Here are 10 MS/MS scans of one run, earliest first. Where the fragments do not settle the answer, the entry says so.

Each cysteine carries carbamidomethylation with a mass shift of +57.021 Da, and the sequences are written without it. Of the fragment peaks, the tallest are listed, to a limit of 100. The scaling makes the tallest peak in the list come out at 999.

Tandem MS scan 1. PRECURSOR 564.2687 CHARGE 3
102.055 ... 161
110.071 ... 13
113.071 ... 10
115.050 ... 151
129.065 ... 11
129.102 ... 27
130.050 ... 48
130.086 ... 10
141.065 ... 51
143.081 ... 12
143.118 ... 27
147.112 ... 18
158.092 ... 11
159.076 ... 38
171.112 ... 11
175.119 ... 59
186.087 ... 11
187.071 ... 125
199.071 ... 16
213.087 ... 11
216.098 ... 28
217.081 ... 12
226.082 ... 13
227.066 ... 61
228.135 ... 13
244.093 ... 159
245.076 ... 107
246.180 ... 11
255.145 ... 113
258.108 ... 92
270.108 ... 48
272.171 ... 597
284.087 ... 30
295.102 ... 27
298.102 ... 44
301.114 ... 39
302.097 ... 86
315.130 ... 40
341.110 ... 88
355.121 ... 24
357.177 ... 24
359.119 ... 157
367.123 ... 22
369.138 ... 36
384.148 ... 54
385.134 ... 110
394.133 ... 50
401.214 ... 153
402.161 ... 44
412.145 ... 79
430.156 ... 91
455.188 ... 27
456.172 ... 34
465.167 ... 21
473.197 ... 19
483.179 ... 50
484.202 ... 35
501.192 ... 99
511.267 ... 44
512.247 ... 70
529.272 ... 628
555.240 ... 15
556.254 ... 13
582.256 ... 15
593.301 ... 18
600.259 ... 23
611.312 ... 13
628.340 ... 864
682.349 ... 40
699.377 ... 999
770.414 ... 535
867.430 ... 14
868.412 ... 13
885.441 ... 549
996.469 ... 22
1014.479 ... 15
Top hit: unknown
A peptide near this m/z would explain some peaks: GGEDAAVQEPR [z=2] - b2 115.050, y1 175.119, b3 244.093, y2 272.171, b4 359.119, y3 401.214, b5 430.156, b6 501.192, y4 529.272, b7 600.259, y5 628.340, y6 699.377, y7 770.414, y8 885.441, y9 1014.479

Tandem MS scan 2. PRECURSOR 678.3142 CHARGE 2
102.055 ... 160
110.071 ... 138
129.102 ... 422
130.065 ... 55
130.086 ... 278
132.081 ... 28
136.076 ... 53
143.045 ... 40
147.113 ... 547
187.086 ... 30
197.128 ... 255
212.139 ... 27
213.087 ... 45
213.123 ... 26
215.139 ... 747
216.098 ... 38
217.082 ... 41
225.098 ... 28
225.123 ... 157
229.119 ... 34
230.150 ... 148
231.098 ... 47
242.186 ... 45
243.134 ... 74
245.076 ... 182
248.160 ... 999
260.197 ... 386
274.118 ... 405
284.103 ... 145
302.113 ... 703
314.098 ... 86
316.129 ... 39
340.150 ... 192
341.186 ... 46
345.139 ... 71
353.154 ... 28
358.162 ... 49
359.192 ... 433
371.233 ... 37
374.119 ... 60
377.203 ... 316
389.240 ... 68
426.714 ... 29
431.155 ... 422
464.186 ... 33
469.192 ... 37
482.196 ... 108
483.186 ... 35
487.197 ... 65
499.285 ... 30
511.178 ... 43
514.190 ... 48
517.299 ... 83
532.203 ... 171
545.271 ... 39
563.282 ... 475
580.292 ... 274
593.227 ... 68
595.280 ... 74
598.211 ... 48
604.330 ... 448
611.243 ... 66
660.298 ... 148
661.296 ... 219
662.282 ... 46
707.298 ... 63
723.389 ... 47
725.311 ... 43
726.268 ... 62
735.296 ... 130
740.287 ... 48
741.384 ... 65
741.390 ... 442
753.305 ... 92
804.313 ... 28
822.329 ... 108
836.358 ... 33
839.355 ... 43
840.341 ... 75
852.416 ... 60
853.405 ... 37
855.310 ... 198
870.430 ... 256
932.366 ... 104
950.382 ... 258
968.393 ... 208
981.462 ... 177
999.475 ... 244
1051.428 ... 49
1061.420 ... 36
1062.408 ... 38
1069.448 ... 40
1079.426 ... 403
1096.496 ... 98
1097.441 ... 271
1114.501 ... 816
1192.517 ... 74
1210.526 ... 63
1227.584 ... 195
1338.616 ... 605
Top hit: none found

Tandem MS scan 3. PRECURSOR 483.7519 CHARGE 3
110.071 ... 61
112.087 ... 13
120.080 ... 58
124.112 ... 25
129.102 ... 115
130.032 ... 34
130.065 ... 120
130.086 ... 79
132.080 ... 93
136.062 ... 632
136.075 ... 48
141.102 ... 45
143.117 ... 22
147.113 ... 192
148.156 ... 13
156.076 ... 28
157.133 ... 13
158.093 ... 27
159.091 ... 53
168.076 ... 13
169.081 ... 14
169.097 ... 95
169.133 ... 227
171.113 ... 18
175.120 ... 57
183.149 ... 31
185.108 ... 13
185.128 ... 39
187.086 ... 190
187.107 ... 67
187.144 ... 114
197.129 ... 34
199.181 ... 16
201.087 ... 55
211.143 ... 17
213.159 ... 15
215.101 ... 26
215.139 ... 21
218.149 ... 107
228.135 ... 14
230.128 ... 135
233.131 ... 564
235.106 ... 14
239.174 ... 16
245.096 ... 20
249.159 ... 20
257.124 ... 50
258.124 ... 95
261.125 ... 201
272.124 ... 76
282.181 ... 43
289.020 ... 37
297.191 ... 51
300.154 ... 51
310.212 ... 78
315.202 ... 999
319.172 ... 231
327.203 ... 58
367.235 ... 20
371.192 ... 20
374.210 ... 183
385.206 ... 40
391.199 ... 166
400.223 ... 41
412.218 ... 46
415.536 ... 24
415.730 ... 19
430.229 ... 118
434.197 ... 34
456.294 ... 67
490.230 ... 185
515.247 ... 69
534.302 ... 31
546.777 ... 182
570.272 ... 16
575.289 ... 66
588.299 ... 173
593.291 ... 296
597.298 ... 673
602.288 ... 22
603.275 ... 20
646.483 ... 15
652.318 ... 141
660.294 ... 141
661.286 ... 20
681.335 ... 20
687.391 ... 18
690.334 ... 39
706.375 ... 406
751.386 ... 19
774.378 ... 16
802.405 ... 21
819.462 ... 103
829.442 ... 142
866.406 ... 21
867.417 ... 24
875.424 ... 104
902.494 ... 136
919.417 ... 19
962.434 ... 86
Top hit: no peptide assigned

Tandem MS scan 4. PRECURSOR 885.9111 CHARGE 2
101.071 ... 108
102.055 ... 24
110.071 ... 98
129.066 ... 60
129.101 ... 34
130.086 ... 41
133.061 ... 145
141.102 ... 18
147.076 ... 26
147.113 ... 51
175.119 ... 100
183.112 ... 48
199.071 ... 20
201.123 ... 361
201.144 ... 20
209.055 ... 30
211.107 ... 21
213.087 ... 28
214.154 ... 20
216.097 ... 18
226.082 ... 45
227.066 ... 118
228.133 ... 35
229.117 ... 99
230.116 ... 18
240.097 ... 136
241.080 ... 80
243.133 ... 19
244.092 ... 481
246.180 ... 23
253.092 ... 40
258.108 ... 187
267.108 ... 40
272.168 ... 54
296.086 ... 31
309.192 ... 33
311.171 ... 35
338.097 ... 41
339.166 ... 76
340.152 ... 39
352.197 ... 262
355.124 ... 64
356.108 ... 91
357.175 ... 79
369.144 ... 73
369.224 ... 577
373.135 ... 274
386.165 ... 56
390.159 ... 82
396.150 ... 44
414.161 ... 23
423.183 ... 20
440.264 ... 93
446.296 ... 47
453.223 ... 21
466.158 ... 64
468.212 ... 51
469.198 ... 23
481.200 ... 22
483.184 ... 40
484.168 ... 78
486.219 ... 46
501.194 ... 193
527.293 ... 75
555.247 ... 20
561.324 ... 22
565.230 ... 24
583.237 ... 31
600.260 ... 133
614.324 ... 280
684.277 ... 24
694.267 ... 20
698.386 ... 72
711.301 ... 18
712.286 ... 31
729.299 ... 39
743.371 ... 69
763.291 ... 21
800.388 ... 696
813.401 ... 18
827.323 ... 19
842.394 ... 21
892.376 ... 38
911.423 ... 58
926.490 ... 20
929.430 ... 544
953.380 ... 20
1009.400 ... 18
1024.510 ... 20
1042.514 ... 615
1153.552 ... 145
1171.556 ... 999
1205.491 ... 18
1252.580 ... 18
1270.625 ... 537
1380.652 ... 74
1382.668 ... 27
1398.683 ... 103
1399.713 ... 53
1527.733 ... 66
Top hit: DQEQVELEGESSAPPR [firm]
Peaks accounted for:
175.119: y1 +R
272.168: y2 +P
369.224: y3 +P
440.264: y4 +A
527.293: y5 +S
614.324: y6 +S
743.371: y7 +E
800.388: y8 +G
929.430: y9 +E
1042.514: y10 +L
1171.556: y11 +E
1270.625: y12 +V
1398.683: y13 +Q
1527.733: y14 +E
244.092: b2 +DQ
373.135: b3 +E
501.194: b4 +Q
600.260: b5 +V
729.299: b6 +E
842.394: b7 +L
352.197: y3-NH3
911.423: y9-H2O
1024.510: y10-H2O
1153.552: y11-H2O
226.082: b2-H2O
227.066: b2-NH3
355.124: b3-H2O
356.108: b3-NH3
483.184: b4-H2O
484.168: b4-NH3
583.237: b5-NH3
216.097: a2
228.133: int(QV)
240.097: int(QE-H2O)
243.133: int(EL)
258.108: int(QE)
386.165: int(QEQ)
101.071: imm Q
102.055: imm E
Probable co-eluting peptide: DLQEQQEHEEDSGSDLDHDLSVK [z=3] - y1 147.113, b2 229.117, y2 246.180, b3 357.175, y4 446.296, b4 486.219, y5 561.324, y6 698.386, y8 926.490

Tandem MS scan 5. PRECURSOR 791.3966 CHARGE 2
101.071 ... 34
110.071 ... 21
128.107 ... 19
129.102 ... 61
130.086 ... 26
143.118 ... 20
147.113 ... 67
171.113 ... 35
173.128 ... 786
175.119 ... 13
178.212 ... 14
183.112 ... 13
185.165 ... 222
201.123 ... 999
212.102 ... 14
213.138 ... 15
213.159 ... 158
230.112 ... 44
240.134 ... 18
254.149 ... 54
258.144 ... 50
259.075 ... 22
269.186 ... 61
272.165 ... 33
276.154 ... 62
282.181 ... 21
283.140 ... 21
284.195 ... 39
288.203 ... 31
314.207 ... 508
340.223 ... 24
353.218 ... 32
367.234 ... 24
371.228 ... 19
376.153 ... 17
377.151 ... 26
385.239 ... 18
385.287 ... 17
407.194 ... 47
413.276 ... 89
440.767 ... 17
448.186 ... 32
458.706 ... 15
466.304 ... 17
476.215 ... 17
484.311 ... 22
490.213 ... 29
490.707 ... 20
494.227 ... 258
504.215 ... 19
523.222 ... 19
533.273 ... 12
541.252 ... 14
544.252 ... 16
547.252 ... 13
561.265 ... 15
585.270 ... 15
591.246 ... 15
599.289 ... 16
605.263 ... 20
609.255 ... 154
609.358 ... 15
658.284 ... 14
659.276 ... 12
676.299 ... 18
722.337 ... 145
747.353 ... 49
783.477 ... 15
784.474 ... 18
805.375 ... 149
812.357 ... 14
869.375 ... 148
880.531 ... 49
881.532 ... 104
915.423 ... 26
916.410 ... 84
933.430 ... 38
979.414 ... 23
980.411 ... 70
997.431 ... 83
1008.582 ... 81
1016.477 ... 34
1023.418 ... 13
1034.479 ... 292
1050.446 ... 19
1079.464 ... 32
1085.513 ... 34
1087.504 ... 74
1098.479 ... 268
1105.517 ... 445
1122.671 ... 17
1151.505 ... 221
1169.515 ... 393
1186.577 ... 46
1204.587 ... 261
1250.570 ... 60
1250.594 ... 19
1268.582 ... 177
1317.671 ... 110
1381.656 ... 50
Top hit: unassigned

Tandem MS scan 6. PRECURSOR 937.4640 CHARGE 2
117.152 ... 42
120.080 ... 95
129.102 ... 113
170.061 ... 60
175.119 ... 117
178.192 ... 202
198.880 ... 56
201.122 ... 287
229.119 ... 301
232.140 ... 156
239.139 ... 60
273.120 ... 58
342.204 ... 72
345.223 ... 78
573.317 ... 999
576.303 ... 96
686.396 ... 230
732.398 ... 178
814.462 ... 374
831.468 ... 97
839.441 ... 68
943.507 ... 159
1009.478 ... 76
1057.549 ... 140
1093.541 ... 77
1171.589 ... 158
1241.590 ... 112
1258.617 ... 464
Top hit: none found

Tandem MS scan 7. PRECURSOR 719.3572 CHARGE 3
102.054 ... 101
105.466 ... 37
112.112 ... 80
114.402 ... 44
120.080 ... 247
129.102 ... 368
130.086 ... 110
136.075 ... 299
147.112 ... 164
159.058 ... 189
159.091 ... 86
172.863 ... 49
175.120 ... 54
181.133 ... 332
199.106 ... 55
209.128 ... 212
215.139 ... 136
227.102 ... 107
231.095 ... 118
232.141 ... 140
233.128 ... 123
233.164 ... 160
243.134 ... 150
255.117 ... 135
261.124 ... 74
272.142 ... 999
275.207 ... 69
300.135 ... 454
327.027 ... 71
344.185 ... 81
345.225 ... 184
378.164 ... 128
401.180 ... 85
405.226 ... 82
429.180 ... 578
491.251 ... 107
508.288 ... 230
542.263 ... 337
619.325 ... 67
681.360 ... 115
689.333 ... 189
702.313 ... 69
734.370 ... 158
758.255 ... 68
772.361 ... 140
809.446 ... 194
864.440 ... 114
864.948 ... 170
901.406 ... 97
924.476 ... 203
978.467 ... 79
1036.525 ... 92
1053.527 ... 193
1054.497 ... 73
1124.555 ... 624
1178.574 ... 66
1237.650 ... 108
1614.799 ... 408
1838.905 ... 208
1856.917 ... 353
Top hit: no reliable match

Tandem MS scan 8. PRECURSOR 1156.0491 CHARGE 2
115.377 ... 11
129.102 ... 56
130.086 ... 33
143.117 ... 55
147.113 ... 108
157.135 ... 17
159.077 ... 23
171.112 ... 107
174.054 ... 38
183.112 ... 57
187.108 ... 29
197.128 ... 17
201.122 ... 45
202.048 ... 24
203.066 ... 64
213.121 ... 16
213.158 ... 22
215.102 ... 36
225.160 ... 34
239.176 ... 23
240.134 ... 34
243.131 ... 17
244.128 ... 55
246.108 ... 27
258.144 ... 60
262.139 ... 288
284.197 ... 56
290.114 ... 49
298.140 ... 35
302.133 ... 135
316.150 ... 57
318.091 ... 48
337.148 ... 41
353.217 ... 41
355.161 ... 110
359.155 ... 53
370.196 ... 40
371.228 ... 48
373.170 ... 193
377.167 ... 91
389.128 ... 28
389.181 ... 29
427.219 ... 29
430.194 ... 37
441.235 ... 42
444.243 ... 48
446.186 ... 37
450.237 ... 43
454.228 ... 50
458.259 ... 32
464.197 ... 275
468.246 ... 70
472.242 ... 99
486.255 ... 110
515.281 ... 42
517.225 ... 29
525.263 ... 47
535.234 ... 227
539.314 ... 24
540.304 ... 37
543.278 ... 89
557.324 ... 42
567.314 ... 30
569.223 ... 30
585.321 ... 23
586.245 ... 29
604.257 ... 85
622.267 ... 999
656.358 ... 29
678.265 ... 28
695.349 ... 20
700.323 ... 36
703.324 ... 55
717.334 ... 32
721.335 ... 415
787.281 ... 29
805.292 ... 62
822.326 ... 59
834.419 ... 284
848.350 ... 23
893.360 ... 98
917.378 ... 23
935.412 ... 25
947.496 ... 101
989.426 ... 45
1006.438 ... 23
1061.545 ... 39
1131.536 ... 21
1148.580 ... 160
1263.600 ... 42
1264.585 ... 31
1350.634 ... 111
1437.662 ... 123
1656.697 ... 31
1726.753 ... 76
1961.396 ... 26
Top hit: no peptide assigned

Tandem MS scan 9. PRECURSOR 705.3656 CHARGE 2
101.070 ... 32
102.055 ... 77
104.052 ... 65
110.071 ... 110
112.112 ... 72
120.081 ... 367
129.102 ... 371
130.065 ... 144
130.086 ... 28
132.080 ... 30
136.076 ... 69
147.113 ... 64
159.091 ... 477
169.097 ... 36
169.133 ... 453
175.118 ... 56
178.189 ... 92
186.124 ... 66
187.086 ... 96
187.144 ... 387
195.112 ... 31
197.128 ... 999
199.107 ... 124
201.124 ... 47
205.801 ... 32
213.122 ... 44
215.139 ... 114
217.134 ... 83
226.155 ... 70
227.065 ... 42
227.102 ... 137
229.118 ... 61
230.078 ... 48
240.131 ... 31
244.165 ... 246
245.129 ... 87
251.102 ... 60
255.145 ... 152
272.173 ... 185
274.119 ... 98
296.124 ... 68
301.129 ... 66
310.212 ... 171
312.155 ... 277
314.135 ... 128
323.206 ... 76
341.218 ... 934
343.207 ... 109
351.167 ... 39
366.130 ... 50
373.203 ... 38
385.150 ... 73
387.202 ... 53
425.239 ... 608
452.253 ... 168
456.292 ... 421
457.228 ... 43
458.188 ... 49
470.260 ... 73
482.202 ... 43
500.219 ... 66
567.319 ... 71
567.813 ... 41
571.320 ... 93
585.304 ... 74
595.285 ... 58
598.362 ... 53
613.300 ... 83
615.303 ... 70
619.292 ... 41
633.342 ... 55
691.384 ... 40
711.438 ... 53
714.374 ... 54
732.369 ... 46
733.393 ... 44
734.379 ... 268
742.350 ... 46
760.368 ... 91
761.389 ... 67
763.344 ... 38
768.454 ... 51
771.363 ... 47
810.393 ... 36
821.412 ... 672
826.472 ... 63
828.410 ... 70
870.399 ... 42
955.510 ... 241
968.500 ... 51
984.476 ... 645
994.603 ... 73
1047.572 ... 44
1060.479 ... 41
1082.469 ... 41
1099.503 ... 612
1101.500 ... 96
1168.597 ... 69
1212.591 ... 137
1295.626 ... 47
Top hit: unknown

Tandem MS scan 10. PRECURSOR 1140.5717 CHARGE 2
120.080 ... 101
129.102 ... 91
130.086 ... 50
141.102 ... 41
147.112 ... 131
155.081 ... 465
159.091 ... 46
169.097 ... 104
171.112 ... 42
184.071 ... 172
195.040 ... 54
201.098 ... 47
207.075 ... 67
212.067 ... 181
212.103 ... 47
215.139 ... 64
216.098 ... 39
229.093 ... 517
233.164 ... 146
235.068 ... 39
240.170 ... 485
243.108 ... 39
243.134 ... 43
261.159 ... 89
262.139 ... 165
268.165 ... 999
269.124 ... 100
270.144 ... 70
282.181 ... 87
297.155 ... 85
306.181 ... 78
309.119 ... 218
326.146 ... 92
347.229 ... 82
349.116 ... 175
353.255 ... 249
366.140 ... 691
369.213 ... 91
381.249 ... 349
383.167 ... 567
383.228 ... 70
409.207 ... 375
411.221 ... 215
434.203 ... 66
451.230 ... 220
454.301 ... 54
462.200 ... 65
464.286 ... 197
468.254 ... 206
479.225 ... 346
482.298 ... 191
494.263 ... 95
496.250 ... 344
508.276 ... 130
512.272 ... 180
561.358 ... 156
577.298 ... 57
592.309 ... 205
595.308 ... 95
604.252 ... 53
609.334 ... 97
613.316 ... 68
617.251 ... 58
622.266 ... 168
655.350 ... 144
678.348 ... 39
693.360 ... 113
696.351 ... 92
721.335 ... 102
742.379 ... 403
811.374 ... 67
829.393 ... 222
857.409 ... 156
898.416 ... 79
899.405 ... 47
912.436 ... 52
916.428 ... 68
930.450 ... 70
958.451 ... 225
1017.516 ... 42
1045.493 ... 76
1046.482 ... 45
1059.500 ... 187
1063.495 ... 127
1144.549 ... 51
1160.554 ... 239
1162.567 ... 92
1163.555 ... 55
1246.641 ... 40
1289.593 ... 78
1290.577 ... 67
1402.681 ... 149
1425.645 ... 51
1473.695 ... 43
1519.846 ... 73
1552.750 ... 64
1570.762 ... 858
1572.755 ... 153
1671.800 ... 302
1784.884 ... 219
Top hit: no confident match

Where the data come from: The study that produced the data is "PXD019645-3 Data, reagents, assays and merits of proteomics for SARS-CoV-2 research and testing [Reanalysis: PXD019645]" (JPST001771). Recorded for this sample: material: cells. Digestion enzyme: trypsin. Analysis was carried out on Orbitrap Fusion Lumos.